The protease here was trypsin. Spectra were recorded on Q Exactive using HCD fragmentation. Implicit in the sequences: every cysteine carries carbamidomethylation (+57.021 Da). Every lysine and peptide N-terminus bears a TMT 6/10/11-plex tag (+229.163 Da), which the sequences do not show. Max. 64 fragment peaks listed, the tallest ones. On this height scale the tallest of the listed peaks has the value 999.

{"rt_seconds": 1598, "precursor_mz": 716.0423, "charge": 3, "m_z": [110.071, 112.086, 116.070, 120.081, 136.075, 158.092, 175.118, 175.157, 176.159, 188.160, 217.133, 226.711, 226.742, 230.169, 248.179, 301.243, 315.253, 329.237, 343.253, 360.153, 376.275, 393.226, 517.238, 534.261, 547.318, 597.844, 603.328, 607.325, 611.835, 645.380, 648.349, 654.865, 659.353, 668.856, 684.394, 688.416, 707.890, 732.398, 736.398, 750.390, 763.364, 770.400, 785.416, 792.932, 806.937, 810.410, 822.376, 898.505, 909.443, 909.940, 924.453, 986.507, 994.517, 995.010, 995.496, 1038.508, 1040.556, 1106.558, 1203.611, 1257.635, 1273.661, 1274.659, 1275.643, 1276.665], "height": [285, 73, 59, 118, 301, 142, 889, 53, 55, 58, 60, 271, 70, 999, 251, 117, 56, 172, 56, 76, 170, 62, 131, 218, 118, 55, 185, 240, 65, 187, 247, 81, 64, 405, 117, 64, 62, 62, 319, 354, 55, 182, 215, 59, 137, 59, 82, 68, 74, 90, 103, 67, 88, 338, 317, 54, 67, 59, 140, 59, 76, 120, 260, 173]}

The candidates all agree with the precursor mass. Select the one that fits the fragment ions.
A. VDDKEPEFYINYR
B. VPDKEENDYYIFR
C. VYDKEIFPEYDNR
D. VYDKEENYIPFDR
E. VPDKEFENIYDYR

Option D, VYDKEENYIPFDR. Matched b and y ions per candidate: 4 for A, 4 for B, 7 for C, 14 for D and 4 for E.

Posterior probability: 0.99
Labelled peaks: 112.086 immonium R-NH3 | 120.081 immonium F | 136.075 immonium Y | 158.092 y1-NH3 | 175.118 y1 | 230.169 whole tag | 301.243 a1 | 329.237 b1 | 360.153 internal PFD | 517.238 y4-NH3 | 534.261 y4 | 547.318 b5 2+ | 603.328 b6-NH3 2+ | 607.325 b3 | 611.835 b6 2+ | 668.856 b7 2+ | 750.390 b8 2+ | 770.400 y10 2+ | 806.937 b9 2+ | 810.410 y6 | 909.443 y12 2+ | 909.940 y12 2+ M+1 | 924.453 y7 | 986.507 b12 2+